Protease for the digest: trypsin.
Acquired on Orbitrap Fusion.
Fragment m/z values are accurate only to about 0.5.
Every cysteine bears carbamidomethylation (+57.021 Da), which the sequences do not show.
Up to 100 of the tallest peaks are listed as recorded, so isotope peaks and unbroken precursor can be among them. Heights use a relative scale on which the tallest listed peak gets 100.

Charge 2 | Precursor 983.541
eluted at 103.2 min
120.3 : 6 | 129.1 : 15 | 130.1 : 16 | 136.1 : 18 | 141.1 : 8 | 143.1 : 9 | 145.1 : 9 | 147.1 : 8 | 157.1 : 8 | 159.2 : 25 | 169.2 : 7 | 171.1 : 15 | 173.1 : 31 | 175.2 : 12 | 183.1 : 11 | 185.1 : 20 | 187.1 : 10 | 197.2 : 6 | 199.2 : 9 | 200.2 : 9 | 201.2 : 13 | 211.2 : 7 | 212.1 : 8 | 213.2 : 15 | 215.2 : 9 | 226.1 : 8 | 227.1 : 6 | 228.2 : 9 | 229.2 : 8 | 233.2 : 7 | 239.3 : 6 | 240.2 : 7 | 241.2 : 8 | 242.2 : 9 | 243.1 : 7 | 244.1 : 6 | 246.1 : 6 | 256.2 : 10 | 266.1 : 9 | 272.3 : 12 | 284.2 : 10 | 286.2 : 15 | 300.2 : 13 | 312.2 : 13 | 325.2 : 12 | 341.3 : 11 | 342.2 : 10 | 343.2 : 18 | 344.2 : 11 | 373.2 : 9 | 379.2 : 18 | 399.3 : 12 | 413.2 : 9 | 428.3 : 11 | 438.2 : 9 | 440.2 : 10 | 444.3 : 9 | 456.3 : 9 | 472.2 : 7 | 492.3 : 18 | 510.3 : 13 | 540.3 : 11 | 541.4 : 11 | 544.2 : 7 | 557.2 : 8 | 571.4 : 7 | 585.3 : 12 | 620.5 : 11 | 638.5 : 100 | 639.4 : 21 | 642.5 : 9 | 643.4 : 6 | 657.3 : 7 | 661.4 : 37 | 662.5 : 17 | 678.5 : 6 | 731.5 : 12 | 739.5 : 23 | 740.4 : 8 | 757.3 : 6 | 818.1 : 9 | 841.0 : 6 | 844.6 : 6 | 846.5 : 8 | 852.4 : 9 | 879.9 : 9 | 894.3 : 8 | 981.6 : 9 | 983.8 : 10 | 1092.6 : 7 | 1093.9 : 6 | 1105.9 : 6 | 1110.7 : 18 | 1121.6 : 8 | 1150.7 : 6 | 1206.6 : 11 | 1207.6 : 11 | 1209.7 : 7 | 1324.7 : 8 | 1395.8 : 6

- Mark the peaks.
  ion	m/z
y1	147.1
y3	373.2
y4	444.3
y5	541.4
y6	638.5
y7	739.5
y10	1110.7
y12	1324.7
y13	1395.8
y16(2+)	841.0
b2	173.1
b3	286.2
b4	343.2
b5	456.3
b6	571.4
b8	757.3
y1-H2O	129.1
y1-NH3	130.1
y2-H2O	242.2
y10-H2O	1092.6
b4-H2O	325.2
b5-H2O	438.2
a2	145.1
a5	428.3
y6 isotope	639.4
y7 isotope	740.4

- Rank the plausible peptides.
  TALGLDADVEELTPPALIK - very strong, 99%